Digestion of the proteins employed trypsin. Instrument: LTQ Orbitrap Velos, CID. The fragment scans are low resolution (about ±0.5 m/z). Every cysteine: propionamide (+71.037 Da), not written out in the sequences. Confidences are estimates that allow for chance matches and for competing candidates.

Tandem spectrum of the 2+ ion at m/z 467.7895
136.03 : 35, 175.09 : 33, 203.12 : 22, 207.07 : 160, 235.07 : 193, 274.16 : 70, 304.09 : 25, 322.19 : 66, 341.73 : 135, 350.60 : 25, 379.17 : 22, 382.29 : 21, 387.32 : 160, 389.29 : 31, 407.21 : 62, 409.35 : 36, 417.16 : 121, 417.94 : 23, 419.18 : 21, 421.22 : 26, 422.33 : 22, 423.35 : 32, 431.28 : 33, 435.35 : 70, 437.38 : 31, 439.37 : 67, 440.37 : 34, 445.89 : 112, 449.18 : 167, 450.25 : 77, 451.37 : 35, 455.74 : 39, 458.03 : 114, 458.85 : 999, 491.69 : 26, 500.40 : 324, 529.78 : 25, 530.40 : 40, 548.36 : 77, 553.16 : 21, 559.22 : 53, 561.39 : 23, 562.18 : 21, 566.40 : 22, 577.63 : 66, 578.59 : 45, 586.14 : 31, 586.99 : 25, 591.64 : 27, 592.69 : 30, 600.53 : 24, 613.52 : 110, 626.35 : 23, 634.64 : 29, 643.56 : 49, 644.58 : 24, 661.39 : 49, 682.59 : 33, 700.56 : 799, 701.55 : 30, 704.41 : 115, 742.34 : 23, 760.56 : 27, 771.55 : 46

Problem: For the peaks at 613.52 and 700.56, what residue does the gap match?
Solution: A gap of 87.04 fits serine (S), residue mass 87.03.

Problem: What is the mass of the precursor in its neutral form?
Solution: 933.564 Da, calculated as (m/z − 1.00728) × 2.

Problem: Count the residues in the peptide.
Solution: 8 amino acid residues.

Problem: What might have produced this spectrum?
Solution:
#1 YASILLVR (prob. 0.99)

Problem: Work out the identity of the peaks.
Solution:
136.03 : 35 ?, 175.09 : 33 y1, 203.12 : 22 ?, 207.07 : 160 a2, 235.07 : 193 b2, 274.16 : 70 y2, 304.09 : 25 b3-H2O, 322.19 : 66 b3, 341.73 : 135 y6-H2O(2+), 350.60 : 25 ?, 379.17 : 22 ?, 382.29 : 21 ?, 387.32 : 160 y3, 389.29 : 31 ?, 407.21 : 62 ?, 409.35 : 36 ?, 417.16 : 121 b4-H2O, 417.94 : 23 ?, 419.18 : 21 ?, 421.22 : 26 ?, 422.33 : 22 ?, 423.35 : 32 ?, 431.28 : 33 ?, 435.35 : 70 b4, 437.38 : 31 ?, 439.37 : 67 ?, 440.37 : 34 ?, 445.89 : 112 ?, 449.18 : 167 ?, 450.25 : 77 ?, 451.37 : 35 ?, 455.74 : 39 ?, 458.03 : 114 ?, 458.85 : 999 prec-H2O(2+), 491.69 : 26 ?, 500.40 : 324 y4, 529.78 : 25 ?, 530.40 : 40 b5-H2O, 548.36 : 77 b5, 553.16 : 21 ?, 559.22 : 53 ?, 561.39 : 23 ?, 562.18 : 21 ?, 566.40 : 22 ?, 577.63 : 66 ?, 578.59 : 45 ?, 586.14 : 31 ?, 586.99 : 25 ?, 591.64 : 27 ?, 592.69 : 30 ?, 600.53 : 24 ?, 613.52 : 110 y5, 626.35 : 23 ?, 634.64 : 29 ?, 643.56 : 49 ?, 644.58 : 24 ?, 661.39 : 49 b6, 682.59 : 33 y6-H2O, 700.56 : 799 y6, 701.55 : 30 y6+i, 704.41 : 115 ?, 742.34 : 23 ?, 760.56 : 27 b7, 771.55 : 46 y7

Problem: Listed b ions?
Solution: b2, b3, b4, b5, b6 and b7.

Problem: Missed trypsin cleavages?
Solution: No site was missed.

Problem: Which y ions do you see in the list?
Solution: y1, y2, y3, y4, y5, y6 and y7.